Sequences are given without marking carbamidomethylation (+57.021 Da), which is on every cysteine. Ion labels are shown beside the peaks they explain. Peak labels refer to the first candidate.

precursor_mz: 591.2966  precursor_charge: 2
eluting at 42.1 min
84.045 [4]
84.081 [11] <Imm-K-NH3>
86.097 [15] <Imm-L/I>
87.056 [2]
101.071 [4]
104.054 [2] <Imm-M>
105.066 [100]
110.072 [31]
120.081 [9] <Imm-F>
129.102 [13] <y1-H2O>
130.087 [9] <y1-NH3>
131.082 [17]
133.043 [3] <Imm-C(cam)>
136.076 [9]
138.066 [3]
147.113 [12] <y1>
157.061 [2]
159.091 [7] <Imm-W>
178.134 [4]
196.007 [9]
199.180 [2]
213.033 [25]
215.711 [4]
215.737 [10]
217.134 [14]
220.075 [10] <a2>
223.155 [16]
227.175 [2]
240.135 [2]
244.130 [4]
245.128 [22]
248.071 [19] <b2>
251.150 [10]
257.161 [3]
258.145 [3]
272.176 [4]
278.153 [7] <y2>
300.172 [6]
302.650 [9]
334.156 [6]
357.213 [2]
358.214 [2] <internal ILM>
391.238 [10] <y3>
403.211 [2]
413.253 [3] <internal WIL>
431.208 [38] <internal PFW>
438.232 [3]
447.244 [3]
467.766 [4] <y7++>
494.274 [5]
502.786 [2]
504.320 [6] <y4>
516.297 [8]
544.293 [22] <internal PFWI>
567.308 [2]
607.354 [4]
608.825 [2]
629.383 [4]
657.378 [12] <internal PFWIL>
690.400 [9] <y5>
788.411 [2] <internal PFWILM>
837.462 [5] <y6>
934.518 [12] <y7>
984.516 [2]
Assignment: SCPFWILMK - 0.99
PTMs: only the fixed ones
Calculated monoisotopic mass: 1180.5773 Da
Precursor error: +1.1 ppm
Explained intensity: 40%
Bonds covered: 7 of 8
Residues whose order the peaks leave open: S1-C2

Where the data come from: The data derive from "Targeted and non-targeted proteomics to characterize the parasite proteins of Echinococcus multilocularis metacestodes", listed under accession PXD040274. Sampled organism(s): Echinococcus multilocularis. Sample details: material: metacestode vesicle tissue; method: nanoLC C18, Q Exactive, data-dependent label-free. Protease for the digest: trypsin. Method used for fragmentation: HCD.